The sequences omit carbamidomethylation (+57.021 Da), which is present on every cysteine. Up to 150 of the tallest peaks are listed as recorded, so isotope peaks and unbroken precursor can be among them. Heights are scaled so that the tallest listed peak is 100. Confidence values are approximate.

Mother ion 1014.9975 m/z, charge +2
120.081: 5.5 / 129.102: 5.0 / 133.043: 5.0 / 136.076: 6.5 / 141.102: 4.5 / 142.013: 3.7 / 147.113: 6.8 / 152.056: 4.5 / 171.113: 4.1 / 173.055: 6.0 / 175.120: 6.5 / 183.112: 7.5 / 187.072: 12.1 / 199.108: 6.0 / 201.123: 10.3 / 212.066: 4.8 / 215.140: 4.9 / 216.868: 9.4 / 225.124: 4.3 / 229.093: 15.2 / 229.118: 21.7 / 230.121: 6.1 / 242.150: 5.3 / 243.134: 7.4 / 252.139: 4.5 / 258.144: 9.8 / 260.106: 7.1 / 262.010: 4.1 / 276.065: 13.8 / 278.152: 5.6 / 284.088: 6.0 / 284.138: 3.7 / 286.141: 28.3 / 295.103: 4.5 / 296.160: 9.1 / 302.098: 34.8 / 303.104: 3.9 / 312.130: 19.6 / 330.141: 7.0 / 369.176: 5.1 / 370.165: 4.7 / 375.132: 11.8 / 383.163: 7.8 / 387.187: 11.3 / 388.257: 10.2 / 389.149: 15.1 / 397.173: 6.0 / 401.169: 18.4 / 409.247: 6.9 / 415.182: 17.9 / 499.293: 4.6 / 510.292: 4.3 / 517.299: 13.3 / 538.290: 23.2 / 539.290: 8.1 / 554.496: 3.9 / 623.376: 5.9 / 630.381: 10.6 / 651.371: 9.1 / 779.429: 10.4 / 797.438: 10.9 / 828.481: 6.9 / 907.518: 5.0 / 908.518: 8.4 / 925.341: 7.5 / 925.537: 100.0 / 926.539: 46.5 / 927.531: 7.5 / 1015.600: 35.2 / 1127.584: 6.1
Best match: IDGEVCDLSDPPTLELQK
Certainty: 99%
Runners-up: none found
Formula: C86H141N21O33S; Error: +4.1 ppm; Share of listed intensity explained: 63%; Backbone bonds with an ion: 10 of 17; Protein: UvrABC system protein A (uvrA, B4EYJ1); Location: 179-196; Taxon: Proteus mirabilis; Order not fixed by the main ion series: I1-D2, V5-L8, S9-D10, P12-T13, L16-Q17
Fragment annotation: y(1)-H2O = 129.102, immonium C(cam) = 133.043, y(1) = 147.113, a(2) = 201.123, b(2) = 229.118, b(2) 13C = 230.121, a(3) = 258.144, internal-PPT-H2O = 278.152, internal-DGE-H2O = 284.088, b(3) = 286.141, internal-PPT = 296.160, internal-DGE = 302.098, internal-DGE 13C = 303.104, internal-VCD = 375.132, a(4) = 387.187, y(3) = 388.257, internal-EVC = 389.149, b(4)-H2O = 397.173, internal-DGEV = 401.169, internal-PPTL = 409.247, b(4) = 415.182, y(4)-H2O = 499.293, y(4) = 517.299, internal-PPTLE = 538.290, internal-PPTLE 13C = 539.290, y(5) = 630.381, internal-PPTLEL = 651.371, y(7) = 828.481, y(8)-H2O = 907.518, y(8)-NH3 = 908.518, y(8) = 925.537, y(8) 13C = 926.539, y(10) = 1127.584

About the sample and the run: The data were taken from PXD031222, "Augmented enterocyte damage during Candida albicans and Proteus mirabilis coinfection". Species listed for the study: Candida albicans and Proteus mirabilis HI4320. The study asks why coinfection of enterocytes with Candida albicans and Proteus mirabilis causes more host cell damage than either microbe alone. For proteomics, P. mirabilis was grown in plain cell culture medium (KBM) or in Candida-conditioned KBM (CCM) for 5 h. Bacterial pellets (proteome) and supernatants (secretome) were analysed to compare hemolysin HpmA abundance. The sample: strain: HI4320; medium: KBM cell culture medium; treatment: none (unconditioned medium); time: 5 h. The digestion used trypsin. The data come from Q Exactive HF.